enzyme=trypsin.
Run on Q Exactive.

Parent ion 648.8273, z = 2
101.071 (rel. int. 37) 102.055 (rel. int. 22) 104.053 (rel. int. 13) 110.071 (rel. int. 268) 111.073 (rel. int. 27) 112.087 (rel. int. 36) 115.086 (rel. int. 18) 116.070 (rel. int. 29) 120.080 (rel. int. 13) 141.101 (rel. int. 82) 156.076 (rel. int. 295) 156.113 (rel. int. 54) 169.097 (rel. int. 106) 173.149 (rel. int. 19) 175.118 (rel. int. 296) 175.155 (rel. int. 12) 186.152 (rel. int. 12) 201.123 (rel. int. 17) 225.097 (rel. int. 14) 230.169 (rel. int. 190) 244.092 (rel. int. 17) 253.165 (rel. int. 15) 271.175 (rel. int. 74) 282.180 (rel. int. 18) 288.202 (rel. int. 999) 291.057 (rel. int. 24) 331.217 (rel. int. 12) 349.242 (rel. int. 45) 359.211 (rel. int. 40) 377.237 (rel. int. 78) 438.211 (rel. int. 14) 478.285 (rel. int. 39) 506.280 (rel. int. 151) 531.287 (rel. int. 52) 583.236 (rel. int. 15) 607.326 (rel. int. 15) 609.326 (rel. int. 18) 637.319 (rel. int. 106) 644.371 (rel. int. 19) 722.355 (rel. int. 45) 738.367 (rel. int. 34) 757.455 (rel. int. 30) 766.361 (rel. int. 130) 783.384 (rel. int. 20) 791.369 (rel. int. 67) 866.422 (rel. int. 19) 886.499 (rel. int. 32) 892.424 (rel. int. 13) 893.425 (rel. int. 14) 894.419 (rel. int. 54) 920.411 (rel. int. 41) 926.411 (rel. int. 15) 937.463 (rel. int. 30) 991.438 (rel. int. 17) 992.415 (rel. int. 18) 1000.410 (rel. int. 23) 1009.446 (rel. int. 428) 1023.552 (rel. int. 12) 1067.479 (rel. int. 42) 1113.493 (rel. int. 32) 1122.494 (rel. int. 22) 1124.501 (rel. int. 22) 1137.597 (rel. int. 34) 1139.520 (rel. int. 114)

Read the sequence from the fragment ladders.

Precursor m/z 648.8273 at 2+ works out to 1295.640 Da neutral mass.

y-ion ladder, read starting at the C-terminus, from H2O plus a proton (19.018):
y1 175.118: +156.100 = R
y2 288.202: +113.084 = L/I
y4 531.287: +243.085 = a gap consistent with D + Q, or E + N, or G + W
y6 791.369: +260.082 = a gap consistent with E + M
y7 920.411: +129.042 = E
MH+ exceeds the last y ion by 376.24, corresponding to F with the terminal +229.16

The b-ion series, read from the N-terminus, with a start of 1.007 (one proton):
b1 377.237: +376.230 = F with the terminal +229.16
b2 506.280: +129.043 = E
b3 637.319: +131.039 = M
b4 766.361: +129.042 = E
b5 894.419: +128.058 = Q
b6 1009.446: +115.027 = a gap consistent with D
Last b -> MH+ - H2O (whole peptide): 269.19 = a gap consistent with L/I + R

Together the steps give [TMT6plex]-FEMEQ[115.027 Da]LR, with each open stretch written as its mass. L = Leu or Ile.

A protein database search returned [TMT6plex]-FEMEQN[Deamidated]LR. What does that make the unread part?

115.027: N[Deamidated], 115.027 by calculation
Peptide mass: 1295.638 Da (calculated).

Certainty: near certain, 99%
Peaks accounted for: 288.20 -> y2, 1009.45 -> b6, 175.12 -> y1, 230.17 -> whole tag, 506.28 -> b2, 766.36 -> b4, 637.32 -> b3, 377.24 -> b1, 271.18 -> y2-NH3, 791.37 -> y6, 894.42 -> b5, 531.29 -> y4, 349.24 -> a1, 920.41 -> y7, 478.29 -> a2, 101.07 -> immonium Q, 112.09 -> immonium R-NH3, 738.37 -> a4, 102.06 -> immonium E, 866.42 -> a5, 992.42 -> b6-NH3, 609.33 -> a3, 244.09 -> int. QN[Deamidated], 991.44 -> b6-H2O, 120.08 -> immonium F, 104.05 -> immonium M